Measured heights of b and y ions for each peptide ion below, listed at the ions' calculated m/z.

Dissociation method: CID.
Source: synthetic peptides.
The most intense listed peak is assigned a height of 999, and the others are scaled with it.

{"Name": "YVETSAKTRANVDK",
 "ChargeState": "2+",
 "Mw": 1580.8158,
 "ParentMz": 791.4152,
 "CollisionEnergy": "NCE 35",
 "mass": [718.362,660.349,709.884,595.828,660.849,651.298,931.532,803.437,1002.569,1320.691,1089.601,1190.649,1036.542,702.389,1319.691,611.315,1221.622,263.139,1107.579,1435.718,546.288,880.441,475.251,392.182,262.140,493.229,545.304,361.208,779.393,518.775,554.293,580.261,1418.760,501.788,466.270,402.222],
 "y": [999,115,113,104,104,97,95,91,79,76,72,50,48,47,40,34,32,31,31,31,30,26,23,20,19,18,16,13,9,7,6,6,4,3,1,1],
 "annotation": ["b13^2+","y12^2+","y13^2+","y11^2+","b12^2+","b6","y8","y7","y9","b12","y10","y11","b9","y6","y12","b11^2+","b11","b2","b10","b13","y5","b8","y4","b3","y2","b4","y10^2+","y3","b7","b9^2+","b10^2+","b5","y13","y9^2+","y8^2+","y7^2+"]}

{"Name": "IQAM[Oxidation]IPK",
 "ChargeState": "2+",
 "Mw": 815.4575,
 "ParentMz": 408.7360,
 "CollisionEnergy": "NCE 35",
 "mass": [575.322,242.150,703.381,352.194,244.166,504.285,573.307,313.187,460.222,357.250,670.359,147.113,288.165,252.646],
 "y": [999,293,143,102,77,53,50,31,18,18,9,7,1,1],
 "annotation": ["y5","b2","y6","y6^2+","y2","y4","b5","b3","b4","y3","b6","y1","y5^2+","y4^2+"]}

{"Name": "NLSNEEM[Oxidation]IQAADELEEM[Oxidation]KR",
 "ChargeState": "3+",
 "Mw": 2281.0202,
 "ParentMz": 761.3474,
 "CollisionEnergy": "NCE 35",
 "mass": [984.438,862.895,927.416,798.374,668.314,724.856,228.134,604.285,558.252,708.334,315.166,411.213,568.766,950.461,687.294,475.734,1084.496,834.330,533.248,429.209,579.292,1065.488,947.414,1136.525,821.419,1054.462,450.249,1075.472,1146.510,1207.562,354.671,303.214,1217.547,1335.621,1332.574,1461.616,290.150,225.628,1595.740,1448.705,1724.783,1574.700],
 "y": [999,495,393,186,155,106,92,79,61,54,38,33,31,28,27,26,23,20,20,19,17,16,16,15,15,13,13,11,10,9,9,6,6,5,4,4,3,2,1,1,1,1],
 "annotation": ["y16^2+","y14^2+","y15^2+","y13^2+","y11^2+","y12^2+","b2","y10^2+","b5","y5","b3","y6^2+","y9^2+","y7","b6","y7^2+","y18^2+","b7","y8^2+","b4","y4","y8","b8","y9","y6","b18^2+","y3","b9","b10","y10","y5^2+","y2","b11","y11","b12","b13","y4^2+","y3^2+","y13","y12","y14","b14"]}